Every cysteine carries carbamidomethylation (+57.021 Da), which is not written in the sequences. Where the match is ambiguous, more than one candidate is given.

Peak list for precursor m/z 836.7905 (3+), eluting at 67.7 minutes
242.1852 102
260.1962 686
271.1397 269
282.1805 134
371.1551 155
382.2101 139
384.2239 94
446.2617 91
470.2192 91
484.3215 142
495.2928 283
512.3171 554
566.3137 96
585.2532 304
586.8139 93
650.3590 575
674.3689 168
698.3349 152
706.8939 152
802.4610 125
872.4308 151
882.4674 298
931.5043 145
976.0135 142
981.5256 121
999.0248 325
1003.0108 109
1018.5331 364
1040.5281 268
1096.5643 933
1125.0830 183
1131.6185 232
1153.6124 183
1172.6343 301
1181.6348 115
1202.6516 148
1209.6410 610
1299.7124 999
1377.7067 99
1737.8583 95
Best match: KGVNLPGTDVDLPALSEKDIADLK
Probability correct: 99%
Molecular formula: C110H186N28O38 | Share of listed intensity explained: 89% | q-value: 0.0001 | Species: Aspergillus brasiliensis | Neutral mass: 2507.350 Da | Stretches of unproven order: K1-L5, P6-T8, D19-I20, A21-D22
Labelled peaks: 260.1962 y2 | 446.2617 y4 | 674.3689 y6 | 802.4610 y7 | 931.5043 y8 | 1018.5331 y9 | 1131.6185 y10 | 566.3137 y10++ | 1202.6516 y11 | 1299.7124 y12 | 650.3590 y12++ | 706.8939 y13++ | 999.0248 y19++ | 512.3171 b5 | 384.2239 b8++ | 882.4674 b9 | 981.5256 b10 | 1096.5643 b11 | 1209.6410 b12 | 1125.0830 b22++ | 1181.6348 b23++ | 242.1852 y2-H2O | 1153.6124 y22-NH3++ | 382.2101 b4-NH3 | 495.2928 b5-NH3 | 1172.6343 b23-H2O++ | 484.3215 a5 | 271.1397 int(GVN) | 282.1805 int(LPA) | 371.1551 int(PGTD) | 470.2192 int(PGTDV) | 585.2532 int(PGTDVD)

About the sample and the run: Organism of origin: Aspergillus brasiliensis CBS 101740. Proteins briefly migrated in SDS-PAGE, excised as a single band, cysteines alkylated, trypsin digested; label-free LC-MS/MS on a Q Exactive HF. Sample conditions: strain: CBS 101740; material: conidia; treatment: untreated control; dose: 0 J/cm2. Enzymatic digestion was performed using trypsin. Spectra from Q Exactive HF.